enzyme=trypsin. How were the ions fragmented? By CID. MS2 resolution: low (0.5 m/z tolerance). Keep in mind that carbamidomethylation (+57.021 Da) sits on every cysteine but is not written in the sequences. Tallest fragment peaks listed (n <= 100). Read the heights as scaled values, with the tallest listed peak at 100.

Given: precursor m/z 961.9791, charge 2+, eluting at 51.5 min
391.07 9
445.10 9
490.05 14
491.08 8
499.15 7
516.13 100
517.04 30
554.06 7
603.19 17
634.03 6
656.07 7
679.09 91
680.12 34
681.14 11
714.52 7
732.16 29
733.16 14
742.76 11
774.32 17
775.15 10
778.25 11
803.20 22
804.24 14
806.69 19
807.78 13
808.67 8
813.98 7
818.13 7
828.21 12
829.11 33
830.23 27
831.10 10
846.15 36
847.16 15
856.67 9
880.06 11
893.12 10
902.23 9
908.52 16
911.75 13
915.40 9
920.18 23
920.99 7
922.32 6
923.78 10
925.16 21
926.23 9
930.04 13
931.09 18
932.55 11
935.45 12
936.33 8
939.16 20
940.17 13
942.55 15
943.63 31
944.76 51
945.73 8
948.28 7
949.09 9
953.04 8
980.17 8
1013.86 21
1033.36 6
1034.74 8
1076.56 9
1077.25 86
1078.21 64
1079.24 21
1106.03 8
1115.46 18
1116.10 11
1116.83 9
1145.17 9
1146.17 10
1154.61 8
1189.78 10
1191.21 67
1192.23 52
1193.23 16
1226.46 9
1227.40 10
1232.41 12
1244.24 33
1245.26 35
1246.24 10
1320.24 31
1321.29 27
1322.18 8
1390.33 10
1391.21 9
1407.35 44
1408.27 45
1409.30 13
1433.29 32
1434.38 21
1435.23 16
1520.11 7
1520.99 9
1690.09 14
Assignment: VYGAVLENPSDVYPNASK
Confidence: 99%
Close rivals: -
PTMs: none
Elemental formula: C86H131N21O29
Bond coverage: 10 of 17
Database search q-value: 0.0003
Neutral mass: 1921.944 Da
Residues the ladder does not order: V1-A4, P14-K18
Peaks accounted for:
391.07  b4
490.05  b5
499.15  y5-NH3
516.13  y5
517.04  y5 13C
603.19  b6
679.09  y6
680.12  y6 13C
732.16  b7
733.16  b7 13C
778.25  y7
818.13  a8
828.21  b8-H2O
829.11  b8-NH3
846.15  b8
847.16  b8 13C
893.12  y8
925.16  b9-H2O
980.17  y9
1077.25  y10
1078.21  y10 13C
1145.17  b11
1191.21  y11
1192.23  y11 13C
1226.46  b12-H2O
1227.40  b12-NH3
1244.24  b12
1320.24  y12
1321.29  y12 13C
1390.33  b13-NH3
1391.21  b13-NH3 13C
1407.35  b13
1408.27  b13 13C
1433.29  y13
1434.38  y13 13C